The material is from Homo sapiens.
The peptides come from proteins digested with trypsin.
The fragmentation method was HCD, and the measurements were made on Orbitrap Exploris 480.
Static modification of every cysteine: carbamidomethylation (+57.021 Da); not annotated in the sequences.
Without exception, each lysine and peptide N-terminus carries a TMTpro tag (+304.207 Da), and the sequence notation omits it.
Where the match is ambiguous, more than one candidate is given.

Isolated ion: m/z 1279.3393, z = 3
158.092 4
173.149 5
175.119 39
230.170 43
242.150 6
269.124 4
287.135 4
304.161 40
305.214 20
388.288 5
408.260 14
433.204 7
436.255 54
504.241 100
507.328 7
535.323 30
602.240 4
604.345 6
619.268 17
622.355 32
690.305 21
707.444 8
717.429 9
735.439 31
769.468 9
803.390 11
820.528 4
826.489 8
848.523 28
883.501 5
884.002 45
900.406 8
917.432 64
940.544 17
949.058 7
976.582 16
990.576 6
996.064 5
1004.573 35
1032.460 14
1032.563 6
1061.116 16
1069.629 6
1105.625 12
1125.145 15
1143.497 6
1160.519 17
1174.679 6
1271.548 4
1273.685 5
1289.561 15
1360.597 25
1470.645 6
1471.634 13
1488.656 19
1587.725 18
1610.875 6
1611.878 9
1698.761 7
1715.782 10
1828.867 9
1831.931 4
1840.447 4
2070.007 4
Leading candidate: MVSLLQEKNDLQLQVQAEQDNLADAEER - very strong
Monoisotopic mass: 3834.9919 Da
Error: +1.1 ppm
Matched intensity: 89%
Cleavages seen: 27 of 27
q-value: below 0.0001
Species: Homo sapiens
Observed mass: 3834.996 Da
Residues whose order the peaks leave open: none
Peak assignments: 175.119 = y1, 304.161 = y2, 433.204 = y3, 504.241 = y4, 619.268 = y5, 690.305 = y6, 803.390 = y7, 917.432 = y8, 1032.460 = y9, 1160.519 = y10, 1289.561 = y11, 1360.597 = y12, 1488.656 = y13, 1587.725 = y14, 1715.782 = y15, 1828.867 = y16, 2070.007 = y18, 436.255 = b1, 535.323 = b2, 622.355 = b3, 735.439 = b4, 848.523 = b5, 976.582 = b6, 1105.625 = b7, 769.468 = b8^2, 826.489 = b9^2, 884.002 = b10^2, 940.544 = b11^2, 1004.573 = b12^2, 1061.116 = b13^2, 1125.145 = b14^2, 1174.679 = b15^2, 158.092 = y1-NH3, 287.135 = y2-NH3, 602.240 = y5-NH3, 900.406 = y8-NH3, 1143.497 = y10-NH3, 1271.548 = y11-H2O, 1470.645 = y13-H2O, 1471.634 = y13-NH3, 1698.761 = y15-NH3, 604.345 = b3-H2O, 717.429 = b4-H2O, 996.064 = b12-NH3^2, 408.260 = a1, 507.328 = a2, 707.444 = a4, 820.528 = a5, 242.150 = int. LQ, 305.214 = whole tag